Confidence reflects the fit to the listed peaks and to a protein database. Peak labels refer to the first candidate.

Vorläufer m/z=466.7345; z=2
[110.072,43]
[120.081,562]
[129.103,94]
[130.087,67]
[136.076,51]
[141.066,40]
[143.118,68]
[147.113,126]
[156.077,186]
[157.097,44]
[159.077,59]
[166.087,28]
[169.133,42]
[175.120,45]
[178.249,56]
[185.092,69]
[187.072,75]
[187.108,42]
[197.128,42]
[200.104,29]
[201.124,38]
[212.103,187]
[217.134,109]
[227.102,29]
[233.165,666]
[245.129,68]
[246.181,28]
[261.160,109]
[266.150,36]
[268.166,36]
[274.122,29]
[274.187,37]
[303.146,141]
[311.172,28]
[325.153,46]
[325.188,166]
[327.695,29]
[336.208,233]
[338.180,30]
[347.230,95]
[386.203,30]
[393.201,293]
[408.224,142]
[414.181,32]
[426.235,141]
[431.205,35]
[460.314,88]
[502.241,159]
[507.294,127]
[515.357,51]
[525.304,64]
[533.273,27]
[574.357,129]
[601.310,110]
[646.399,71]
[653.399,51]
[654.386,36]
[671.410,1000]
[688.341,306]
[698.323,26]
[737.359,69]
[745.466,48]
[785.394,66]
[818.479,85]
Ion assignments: 110.072: H immonium, 120.081: F immonium, 156.077: y1, 217.134: a2, 245.129: b2, 303.146: y2, 386.203: SVAQ internal, 393.201: y7++, 414.181: y3-NH3, 431.205: y3, 502.241: y4, 601.310: y5, 688.341: y6, 785.394: y7
First choice: FPSVAQFH
Est. probability: 0.99
Molecular formula: C45H61N11O11
Bond coverage: 7 of 7
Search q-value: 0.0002
Order not shown by the fragments: none

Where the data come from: Species: Moorella thermoacetica ATCC 39073. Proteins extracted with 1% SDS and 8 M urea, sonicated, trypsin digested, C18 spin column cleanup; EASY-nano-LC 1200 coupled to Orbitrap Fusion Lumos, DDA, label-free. Sample details: strain: ATCC 39073. Digestion protease: trypsin. The instrument in this experiment was Orbitrap Fusion Lumos; ions were fragmented by HCD.